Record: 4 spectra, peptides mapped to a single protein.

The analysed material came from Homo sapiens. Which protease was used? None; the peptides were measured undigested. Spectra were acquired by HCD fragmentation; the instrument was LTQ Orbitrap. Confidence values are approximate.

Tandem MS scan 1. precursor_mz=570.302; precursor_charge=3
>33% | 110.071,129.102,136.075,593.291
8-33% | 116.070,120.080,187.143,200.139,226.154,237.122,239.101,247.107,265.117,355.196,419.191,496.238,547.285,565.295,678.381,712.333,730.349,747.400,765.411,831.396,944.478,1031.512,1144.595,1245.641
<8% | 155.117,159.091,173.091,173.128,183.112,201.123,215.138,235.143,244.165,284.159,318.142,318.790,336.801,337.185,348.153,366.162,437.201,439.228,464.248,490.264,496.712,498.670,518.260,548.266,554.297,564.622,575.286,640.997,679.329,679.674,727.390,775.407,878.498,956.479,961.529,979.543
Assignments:
239.101,y2
496.238,y4
593.291,y5
730.349,y6
831.396,y7
944.478,y8
1031.512,y9
1144.595,y10
1245.641,y11
200.139,b2
464.248,b4
565.295,b5
678.381,b6
765.411,b7
878.498,b8
979.543,b9
575.286,y5-H2O
712.333,y6-H2O
183.112,b2-NH3
284.159,b3-NH3
547.285,b5-H2O
548.266,b5-NH3
747.400,b7-H2O
961.529,b9-H2O
727.390,b13-NH3++
564.622,p-NH3+++
173.091,int. AT
173.128,int. IS-CO
187.143,int. TI-CO
201.123,int. IS
215.138,int. TI
226.154,int. PK
237.122,int. TY-CO
247.107,int. TY-H2O
265.117,int. TY
337.185,int. PKE-H2O
348.153,int. TYT-H2O
355.196,int. PKE
366.162,int. TYT
437.201,int. ATYT
439.228,int. SITH
518.260,int. PKEY
110.071,immonium H
136.075,immonium Y
Candidates:
  KATYTISITHPKEYG: 0.99

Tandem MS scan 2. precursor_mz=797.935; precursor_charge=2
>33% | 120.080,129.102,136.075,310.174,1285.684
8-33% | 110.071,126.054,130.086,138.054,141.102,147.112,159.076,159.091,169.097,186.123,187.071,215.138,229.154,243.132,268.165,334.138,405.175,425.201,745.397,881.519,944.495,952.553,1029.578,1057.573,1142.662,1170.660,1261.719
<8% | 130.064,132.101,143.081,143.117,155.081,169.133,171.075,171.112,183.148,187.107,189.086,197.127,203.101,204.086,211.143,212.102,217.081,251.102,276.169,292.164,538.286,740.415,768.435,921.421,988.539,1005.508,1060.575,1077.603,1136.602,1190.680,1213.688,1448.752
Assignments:
147.112,y1
310.174,y2
425.201,y3
538.286,y4
1077.603,y9
1190.680,y10
1261.719,y11
740.415,y13++
187.071,b2
334.138,b3
405.175,b4
745.397,b7
944.495,b9
1057.573,b10
1170.660,b11
1285.684,b12
1448.752,b13
129.102,y1-H2O
130.086,y1-NH3
292.164,y2-H2O
1060.575,y9-NH3
159.076,a2
1029.578,a10
1142.662,a11
120.080,immonium F
136.075,immonium Y
Candidates:
  DAFALARAQLLDYK: 0.99

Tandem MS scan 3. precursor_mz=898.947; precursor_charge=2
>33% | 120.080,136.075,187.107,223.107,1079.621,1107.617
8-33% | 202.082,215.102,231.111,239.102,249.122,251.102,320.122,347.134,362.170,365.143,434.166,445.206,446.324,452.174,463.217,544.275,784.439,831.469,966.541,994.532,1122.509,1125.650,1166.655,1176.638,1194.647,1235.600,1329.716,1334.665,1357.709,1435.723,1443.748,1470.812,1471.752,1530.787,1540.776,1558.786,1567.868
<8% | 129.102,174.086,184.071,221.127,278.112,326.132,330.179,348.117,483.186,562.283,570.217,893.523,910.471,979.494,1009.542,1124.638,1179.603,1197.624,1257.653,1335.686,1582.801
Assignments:
239.102,y2
326.132,y3
1122.509,y9
1235.600,y10
1334.665,y11
1435.723,y12
215.102,b2
362.170,b3
463.217,b4
562.283,b5
831.469,b7
994.532,b8
1107.617,b9
1194.647,b10
1357.709,b11
1471.752,b12
1558.786,b13
445.206,b4-H2O
544.275,b5-H2O
1176.638,b10-H2O
1540.776,b13-H2O
187.107,a2
966.541,a8
1079.621,a9
1166.655,a10
1329.716,a11
1443.748,a12
1530.787,a13
174.086,int. NS-CO
184.071,int. NS-H2O
202.082,int. NS
221.127,int. FT-CO
223.107,int. SY-CO
231.111,int. FT-H2O
249.122,int. FT
251.102,int. SY
278.112,int. YN
347.134,int. SYN-H2O
365.143,int. SYN
452.174,int. SYNS
120.080,immonium F
136.075,immonium Y
Candidates:
  DVFTVIRYISYNSYG: 0.99

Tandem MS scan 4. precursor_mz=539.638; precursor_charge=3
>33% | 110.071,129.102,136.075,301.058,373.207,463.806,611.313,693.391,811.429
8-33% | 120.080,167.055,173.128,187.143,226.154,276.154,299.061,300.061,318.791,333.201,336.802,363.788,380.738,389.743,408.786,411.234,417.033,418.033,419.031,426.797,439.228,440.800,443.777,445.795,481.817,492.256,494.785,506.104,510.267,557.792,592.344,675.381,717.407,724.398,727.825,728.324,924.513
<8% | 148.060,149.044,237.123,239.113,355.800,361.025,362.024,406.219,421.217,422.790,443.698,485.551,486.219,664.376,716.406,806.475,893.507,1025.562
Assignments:
148.060,y1
276.154,y2
373.207,y3
510.267,y4
611.313,y5
724.398,y6
811.429,y7
406.219,y7++
924.513,y8
1025.562,y9
129.102,b2++
592.344,b5
693.391,b6
806.475,b7
893.507,b8
492.256,y4-H2O
675.381,b6-H2O
226.154,int. PK
239.113,int. TH
439.228,int. SITH
110.071,immonium H
136.075,immonium Y
Candidates:
  KKATYTISITHPKE: 0.99

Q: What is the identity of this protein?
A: Glutamyl aminopeptidase (ENPEP, Q07075).

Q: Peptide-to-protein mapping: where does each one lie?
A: KKATYTISITHPKE (239-252), KATYTISITHPKEYG (240-254), DAFALARAQLLDYK (661-674), DVFTVIRYISYNSYG (849-863).

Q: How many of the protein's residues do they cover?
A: The peptides cover 45 of the 957 residues, i.e. 5%.